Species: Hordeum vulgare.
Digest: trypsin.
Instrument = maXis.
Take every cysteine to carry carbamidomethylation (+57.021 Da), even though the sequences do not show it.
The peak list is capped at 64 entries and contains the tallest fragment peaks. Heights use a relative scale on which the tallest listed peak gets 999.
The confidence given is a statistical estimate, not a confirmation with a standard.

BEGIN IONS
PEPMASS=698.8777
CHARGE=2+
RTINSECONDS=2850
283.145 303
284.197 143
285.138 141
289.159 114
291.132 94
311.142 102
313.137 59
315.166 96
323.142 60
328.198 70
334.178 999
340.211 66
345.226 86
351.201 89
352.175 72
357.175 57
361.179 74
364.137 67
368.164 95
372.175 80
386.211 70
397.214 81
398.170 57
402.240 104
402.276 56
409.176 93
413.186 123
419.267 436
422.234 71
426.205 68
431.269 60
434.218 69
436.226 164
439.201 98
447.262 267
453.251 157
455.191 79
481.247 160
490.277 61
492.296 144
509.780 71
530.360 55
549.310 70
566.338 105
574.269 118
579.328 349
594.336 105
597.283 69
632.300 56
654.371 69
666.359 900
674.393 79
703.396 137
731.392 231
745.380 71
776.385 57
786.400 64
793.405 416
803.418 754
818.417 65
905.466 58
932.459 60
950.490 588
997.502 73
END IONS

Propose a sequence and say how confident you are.
#1 YGLIFHSSFIGR [very strong, 99%]

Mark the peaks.
284.197 int GLI
285.138 int FH
328.198 y3-NH3
334.178 b3
345.226 y3
419.267 a4
431.269 int GLIF
447.262 b4
492.296 y4
566.338 a5
579.328 y5
594.336 b5
666.359 y6
703.396 a6
731.392 b6
786.400 y7-NH3
803.418 y7
818.417 b7
950.490 y8

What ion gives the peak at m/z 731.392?
m/z 731.392: b6, the first 6 residues (YGLIFH), charge 1+.

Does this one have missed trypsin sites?
No, none.